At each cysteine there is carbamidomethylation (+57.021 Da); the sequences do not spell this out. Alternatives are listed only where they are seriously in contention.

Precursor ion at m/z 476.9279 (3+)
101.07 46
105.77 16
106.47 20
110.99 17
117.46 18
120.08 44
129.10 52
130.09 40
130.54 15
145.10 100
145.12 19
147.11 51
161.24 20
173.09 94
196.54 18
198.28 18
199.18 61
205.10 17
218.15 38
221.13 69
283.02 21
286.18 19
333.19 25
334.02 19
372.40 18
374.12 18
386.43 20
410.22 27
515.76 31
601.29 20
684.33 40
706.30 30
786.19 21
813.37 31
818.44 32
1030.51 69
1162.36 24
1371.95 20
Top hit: TALLPDSRLDEAK
Assignment confidence: firm, 99%
Modified residues: none | Molecular formula: C61H105N17O22 | Calculated monoisotopic mass: 1427.7620 Da | Intensity explained: 45% | From protein: Sidoreflexin (SFXN2, A0A671X6B9) | Order not fixed by the main ion series: T1-A2, P5-D6, S7-E11
Ion assignments: y1 (147.11), y2 (218.15), y7 (818.44), y9 (1030.51), y9++ (515.76), b2 (173.09), b3 (286.18), y1-H2O (129.10), y1-NH3 (130.09), a2 (145.10), int. PDSRLD (684.33)

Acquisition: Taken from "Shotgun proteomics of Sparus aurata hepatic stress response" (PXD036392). The origin of the sample is Sparus aurata. The sample was digested using trypsin. For these measurements the instrument was Q Exactive.